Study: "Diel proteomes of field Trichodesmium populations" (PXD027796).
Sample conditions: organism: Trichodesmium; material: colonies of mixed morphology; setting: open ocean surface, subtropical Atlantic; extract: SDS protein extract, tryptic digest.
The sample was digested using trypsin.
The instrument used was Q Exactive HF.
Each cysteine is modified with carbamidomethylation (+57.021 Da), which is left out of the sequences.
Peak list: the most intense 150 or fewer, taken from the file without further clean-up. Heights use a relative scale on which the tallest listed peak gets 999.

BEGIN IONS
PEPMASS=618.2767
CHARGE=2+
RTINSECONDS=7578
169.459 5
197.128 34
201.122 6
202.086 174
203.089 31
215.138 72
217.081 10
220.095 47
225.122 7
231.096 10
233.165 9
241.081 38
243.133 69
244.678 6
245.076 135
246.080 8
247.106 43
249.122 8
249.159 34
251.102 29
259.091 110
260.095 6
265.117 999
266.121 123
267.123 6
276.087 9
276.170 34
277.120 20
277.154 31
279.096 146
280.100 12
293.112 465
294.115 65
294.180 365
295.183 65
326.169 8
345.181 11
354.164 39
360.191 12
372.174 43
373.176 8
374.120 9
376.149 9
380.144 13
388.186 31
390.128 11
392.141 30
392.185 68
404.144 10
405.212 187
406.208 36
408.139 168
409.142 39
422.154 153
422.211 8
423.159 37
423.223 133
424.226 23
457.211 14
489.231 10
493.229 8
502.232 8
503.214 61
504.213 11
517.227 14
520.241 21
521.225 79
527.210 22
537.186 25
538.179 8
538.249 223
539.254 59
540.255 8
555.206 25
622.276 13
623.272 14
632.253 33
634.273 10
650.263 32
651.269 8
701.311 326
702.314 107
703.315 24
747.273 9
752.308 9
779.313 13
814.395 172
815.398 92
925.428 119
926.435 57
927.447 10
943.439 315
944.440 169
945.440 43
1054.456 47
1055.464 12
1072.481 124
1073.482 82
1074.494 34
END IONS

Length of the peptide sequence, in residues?
9 residues long.

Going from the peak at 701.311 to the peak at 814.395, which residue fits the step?
They sit 113.084 apart, and that matches leucine or isoleucine (L/I) (residue mass 113.084).

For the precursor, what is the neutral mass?
1234.539 Da, which is the difference m/z − 1.00728 multiplied by 2.

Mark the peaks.
* 294.180 = y2 +FK
* 423.223 = y3 +E
* 538.249 = y4 +D
* 701.311 = y5 +Y
* 814.395 = y6 +L
* 943.439 = y7 +E
* 1072.481 = y8 +E
* 293.112 = b2 +YE
* 422.154 = b3 +E
* 276.170 = y2-H2O
* 277.154 = y2-NH3
* 405.212 = y3-H2O
* 520.241 = y4-H2O
* 521.225 = y4-NH3
* 925.428 = y7-H2O
* 404.144 = b3-H2O
* 517.227 = b4-H2O
* 265.117 = a2
* 215.138 = internal-EL-CO
* 217.081 = internal-DE-CO
* 225.122 = internal-EL-H2O
* 231.096 = internal-EE-CO
* 241.081 = internal-EE-H2O
* 243.133 = internal-EL
* 245.076 = internal-DE
* 251.102 = internal-YD-CO
* 259.091 = internal-EE
* 279.096 = internal-YD
* 354.164 = internal-EEL-H2O
* 372.174 = internal-EEL
* 390.128 = internal-YDE-H2O
* 392.141 = internal-DEF
* 408.139 = internal-YDE
* 555.206 = internal-YDEF
* 246.080 = internal-DE iso1
* 260.095 = internal-EE iso1
* 266.121 = a2 iso1
* 267.123 = a2 iso2
* 280.100 = internal-YD iso1
* 294.115 = b2 iso1
* 295.183 = y2 iso1
* 373.176 = internal-EEL iso1
* 409.142 = internal-YDE iso1
* 423.159 = b3 iso1
* 424.226 = y3 iso1
* 539.254 = y4 iso1
* 540.255 = y4 iso2
* 702.314 = y5 iso1
* 703.315 = y5 iso2
* 815.398 = y6 iso1
* 926.435 = y7-H2O iso1
* 944.440 = y7 iso1
* 945.440 = y7 iso2
* 1073.482 = y8 iso1
* 1074.494 = y8 iso2

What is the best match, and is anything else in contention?
YEELYDEFK, very high

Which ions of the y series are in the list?
y2, y3, y4, y5, y6, y7 and y8.